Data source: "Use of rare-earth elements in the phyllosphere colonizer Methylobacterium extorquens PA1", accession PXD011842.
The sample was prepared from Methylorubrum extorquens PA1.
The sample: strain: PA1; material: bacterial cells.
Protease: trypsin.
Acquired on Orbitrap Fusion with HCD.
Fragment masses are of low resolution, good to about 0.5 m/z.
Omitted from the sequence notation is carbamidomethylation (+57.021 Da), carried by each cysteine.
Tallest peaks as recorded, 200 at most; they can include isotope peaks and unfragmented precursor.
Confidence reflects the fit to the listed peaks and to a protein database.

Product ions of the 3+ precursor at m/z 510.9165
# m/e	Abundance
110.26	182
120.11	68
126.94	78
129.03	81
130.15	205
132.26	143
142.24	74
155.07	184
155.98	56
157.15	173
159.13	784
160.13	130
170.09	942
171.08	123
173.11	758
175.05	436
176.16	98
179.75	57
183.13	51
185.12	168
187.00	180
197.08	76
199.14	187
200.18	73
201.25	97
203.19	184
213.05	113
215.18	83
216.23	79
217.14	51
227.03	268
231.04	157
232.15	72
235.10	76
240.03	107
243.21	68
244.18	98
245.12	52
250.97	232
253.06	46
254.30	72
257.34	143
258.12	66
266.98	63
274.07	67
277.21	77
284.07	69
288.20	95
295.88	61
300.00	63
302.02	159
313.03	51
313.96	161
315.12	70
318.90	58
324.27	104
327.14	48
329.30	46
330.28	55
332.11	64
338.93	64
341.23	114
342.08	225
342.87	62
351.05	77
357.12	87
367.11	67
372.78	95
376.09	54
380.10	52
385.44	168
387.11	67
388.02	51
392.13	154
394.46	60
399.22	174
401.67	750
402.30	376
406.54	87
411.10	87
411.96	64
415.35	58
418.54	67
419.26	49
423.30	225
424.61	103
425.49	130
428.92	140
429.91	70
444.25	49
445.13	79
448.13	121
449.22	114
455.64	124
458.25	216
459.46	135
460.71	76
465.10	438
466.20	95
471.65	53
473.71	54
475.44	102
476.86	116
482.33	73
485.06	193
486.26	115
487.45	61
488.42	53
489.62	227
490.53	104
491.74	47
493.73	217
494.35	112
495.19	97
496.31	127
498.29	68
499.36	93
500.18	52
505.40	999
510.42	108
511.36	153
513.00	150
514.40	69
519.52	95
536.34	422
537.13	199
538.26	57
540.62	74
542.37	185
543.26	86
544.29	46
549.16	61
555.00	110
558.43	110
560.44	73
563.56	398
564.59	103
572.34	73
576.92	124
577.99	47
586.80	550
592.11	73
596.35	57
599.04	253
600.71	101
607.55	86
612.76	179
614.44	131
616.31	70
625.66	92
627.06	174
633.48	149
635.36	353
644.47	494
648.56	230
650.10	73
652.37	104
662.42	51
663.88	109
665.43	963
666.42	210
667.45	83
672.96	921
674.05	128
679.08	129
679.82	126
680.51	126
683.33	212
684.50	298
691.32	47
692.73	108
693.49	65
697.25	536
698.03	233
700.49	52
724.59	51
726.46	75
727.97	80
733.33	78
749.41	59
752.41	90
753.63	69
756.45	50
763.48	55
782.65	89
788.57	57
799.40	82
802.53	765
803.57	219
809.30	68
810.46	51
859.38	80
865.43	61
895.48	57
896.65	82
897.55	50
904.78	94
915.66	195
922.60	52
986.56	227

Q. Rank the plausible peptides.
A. WGDGEALHELFTR (99%)

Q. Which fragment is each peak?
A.
110.26 imm H
120.11 imm F
159.13 imm W
175.05 y1
244.18 b2
401.67 y6++
423.30 y3
458.25 y7++
536.34 y4
555.00 b10++
558.43 y9++
586.80 y10++
616.31 b6
644.47 y11++
665.43 y5
666.42 y5 iso1
672.96 y12++
679.08 b12++
802.53 y6
803.57 y6 iso1
915.66 y7
986.56 y8

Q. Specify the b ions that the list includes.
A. b2, b6, b10 and b12.

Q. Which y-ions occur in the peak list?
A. y1, y3, y4, y5, y6, y7, y8, y9, y10, y11 and y12.

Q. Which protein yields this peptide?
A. prephenate dehydrogenase (KEC54_09150, A0AAX3WJX9), residues 266 to 278; the same sequence is also encoded elsewhere (other genes: 2).